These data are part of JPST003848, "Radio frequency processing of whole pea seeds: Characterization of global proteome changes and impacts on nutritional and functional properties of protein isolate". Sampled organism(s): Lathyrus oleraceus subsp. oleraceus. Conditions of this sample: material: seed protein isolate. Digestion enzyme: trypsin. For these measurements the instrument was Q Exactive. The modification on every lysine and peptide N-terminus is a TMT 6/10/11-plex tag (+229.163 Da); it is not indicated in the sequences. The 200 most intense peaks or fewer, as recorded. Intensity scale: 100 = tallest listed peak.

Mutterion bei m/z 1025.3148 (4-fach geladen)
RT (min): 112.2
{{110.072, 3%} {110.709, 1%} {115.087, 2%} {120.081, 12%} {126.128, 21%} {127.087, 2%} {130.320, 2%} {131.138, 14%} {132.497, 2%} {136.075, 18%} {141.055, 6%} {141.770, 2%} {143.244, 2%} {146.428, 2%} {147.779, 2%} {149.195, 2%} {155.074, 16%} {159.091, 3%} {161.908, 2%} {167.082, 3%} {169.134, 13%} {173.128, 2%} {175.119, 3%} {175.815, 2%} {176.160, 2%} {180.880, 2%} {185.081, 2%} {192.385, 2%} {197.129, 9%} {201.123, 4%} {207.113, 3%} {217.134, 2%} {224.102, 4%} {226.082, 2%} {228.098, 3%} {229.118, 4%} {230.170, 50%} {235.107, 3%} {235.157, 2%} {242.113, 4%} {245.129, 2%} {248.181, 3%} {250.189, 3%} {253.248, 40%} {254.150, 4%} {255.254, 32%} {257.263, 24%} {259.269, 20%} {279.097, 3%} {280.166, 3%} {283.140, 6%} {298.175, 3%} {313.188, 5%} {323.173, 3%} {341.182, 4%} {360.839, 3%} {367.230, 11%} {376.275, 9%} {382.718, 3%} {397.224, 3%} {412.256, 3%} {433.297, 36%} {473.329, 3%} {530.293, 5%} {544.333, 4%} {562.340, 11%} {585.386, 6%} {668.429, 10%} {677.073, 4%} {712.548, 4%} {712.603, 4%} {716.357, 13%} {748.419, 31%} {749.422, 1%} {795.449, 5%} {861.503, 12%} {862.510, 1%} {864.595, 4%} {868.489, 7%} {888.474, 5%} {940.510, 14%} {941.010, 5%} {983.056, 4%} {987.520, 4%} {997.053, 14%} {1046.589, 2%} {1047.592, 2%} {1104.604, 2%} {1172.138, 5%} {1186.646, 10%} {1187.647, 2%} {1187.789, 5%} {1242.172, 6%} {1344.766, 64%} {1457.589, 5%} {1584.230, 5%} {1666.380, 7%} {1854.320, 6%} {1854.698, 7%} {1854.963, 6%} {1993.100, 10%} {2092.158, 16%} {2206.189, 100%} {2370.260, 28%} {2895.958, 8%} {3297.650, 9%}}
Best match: HYADLSAKPFFSGLVDYIISGPVVAMIWEGK (99%)
Modifications: only the fixed ones | Formula: C186[13C]12H300N39[15N]3O49S | Precursor error: -0.2 ppm | Bond coverage: 15 of 30 | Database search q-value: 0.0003 | Precursor neutral mass: 4097.230 Da | Residues whose order the peaks leave open: A3-D4, L5-K8, P9-F11, S12-G13, D16-Y17, I19-M26
Annotation: 1344.766 [b8]; 230.170 [cleaved tag]; 433.297 [y2]; 748.419 [y4]; 2370.260 [b17]; 126.128 [reporter]; 136.075 [imm(Y)]; 2092.158 [b15]; 131.138 [reporter]; 997.053 [b14²⁺]; 940.510 [b13²⁺]; 716.357 [b4]; 861.503 [y5]; 120.081 [imm(F)]; 562.340 [y3]; 367.230 [b1]; 1993.100 [b14]; 376.275 [y1]; 868.489 [b11²⁺]; 1242.172 [b18²⁺]; 530.293 [b2]; 941.010 [b13²⁺ isotope]; 341.182 [internal SGPV]; 544.333 [y3-H2O]; 254.150 [internal GPV]; 224.102 [internal SGP-H2O]; 242.113 [internal SGP]; 110.072 [imm(H)]; 159.091 [imm(W)]; 1046.589 [b15²⁺]; 749.422 [y4 isotope]; 862.510 [y5 isotope]